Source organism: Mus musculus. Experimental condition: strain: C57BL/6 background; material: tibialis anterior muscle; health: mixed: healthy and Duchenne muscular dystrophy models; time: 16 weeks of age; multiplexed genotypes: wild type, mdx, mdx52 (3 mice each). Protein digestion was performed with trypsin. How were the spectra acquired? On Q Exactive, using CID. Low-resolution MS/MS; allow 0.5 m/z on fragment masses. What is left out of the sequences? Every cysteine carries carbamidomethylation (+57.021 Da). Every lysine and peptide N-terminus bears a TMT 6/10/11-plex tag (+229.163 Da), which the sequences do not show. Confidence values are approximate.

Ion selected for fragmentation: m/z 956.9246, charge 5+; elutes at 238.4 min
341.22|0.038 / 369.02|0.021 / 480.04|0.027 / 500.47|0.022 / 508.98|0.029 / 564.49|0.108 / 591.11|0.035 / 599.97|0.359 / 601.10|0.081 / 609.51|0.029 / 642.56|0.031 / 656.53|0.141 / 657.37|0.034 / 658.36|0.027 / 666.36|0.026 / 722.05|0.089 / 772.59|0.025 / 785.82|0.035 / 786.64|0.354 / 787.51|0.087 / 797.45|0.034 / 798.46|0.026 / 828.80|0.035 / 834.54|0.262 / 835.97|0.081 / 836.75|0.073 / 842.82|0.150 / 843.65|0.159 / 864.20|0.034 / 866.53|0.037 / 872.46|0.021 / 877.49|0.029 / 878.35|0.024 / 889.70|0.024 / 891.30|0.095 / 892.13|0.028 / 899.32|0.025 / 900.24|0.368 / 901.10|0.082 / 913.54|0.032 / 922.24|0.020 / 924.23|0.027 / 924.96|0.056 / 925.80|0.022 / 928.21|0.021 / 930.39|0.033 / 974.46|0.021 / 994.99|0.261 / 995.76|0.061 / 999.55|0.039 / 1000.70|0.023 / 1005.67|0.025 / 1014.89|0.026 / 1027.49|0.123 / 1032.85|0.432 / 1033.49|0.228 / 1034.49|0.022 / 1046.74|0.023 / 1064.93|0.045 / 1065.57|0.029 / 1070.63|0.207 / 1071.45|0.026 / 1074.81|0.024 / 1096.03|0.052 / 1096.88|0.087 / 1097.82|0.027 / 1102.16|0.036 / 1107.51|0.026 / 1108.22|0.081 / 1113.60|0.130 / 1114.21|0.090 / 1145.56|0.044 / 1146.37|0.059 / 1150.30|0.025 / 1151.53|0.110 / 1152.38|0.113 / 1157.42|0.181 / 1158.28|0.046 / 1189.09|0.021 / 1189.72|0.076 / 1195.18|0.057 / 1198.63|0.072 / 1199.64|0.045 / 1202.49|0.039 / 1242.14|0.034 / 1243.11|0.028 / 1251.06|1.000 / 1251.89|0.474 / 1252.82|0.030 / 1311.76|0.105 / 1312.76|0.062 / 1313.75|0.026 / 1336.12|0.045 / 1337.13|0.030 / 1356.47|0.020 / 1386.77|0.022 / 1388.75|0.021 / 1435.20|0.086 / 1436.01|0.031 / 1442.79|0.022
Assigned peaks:
mz,ion
835.97,y10²⁺
1251.06,y17²⁺
1435.20,y21²⁺
994.99,y22³⁺
1032.85,y23³⁺
1070.63,y24³⁺
1113.60,y25³⁺
1157.42,y26³⁺
609.51,b3
666.36,b4
797.45,b5
999.55,b7
564.49,b8²⁺
1198.63,b9
599.97,b9²⁺
1311.76,b10
656.53,b10²⁺
1442.79,b11
722.05,b11²⁺
786.64,b12²⁺
842.82,b13²⁺
900.24,b14²⁺
1000.70,b7 M+1
1199.64,b9 M+1
1312.76,b10 M+1
Top hit: HLEGMSDQAIMELNLPTGIPIVYELDQNLKPTKPMR via the M+1 peak
Probability: 0.55
Alternative assignments: HLEGMSDQAIMELNLPTGIPIVYELDQN(+0.98)LKPTKPMR, 0.15; HLEGMSDQAIMELN(+0.98)LPTGIPIVYELDQNLKPTKPMR, 0.10; other, 0.20